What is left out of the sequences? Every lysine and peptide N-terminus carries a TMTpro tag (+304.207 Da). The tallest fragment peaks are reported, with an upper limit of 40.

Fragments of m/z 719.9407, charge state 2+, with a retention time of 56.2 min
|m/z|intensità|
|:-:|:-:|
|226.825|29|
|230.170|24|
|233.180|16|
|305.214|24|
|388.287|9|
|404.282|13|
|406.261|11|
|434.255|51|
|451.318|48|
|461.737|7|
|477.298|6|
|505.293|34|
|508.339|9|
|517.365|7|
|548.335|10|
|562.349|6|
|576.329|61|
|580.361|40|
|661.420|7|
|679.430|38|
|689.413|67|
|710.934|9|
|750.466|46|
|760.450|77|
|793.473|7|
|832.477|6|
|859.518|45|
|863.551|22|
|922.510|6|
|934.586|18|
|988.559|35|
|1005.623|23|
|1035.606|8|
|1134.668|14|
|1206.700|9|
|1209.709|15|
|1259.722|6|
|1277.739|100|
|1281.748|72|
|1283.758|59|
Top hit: EAALAVEK
Reliability: 0.99
Theoretical neutral mass: 1437.8688 Da
Precursor error: -1.4 ppm
Share of listed intensity explained: 62%
Measured neutral mass: 1437.867 Da
Marked peaks: intact tag at 305.214, a(1) at 406.261, b(1) at 434.255, y(1) at 451.318, a(2) at 477.298, b(2) at 505.293, a(3) at 548.335, y(2)-H2O at 562.349, b(3) at 576.329, y(2) at 580.361, y(3)-H2O at 661.420, y(3) at 679.430, b(4) at 689.413, prec-H2O++ at 710.934, y(4) at 750.466, b(5) at 760.450, b(6) at 859.518, y(5) at 863.551, y(6) at 934.586, b(7) at 988.559, y(7) at 1005.623

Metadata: The biological material was derived from Bdellovibrio bacteriovorus HD100. Sample details: strain: HD100 and K-12 MG1655; material: cell pellet; genotype: wild type; medium: Ca/HEPES buffer. Proteins were proteolysed with trypsin. Recorded on Orbitrap Fusion Lumos.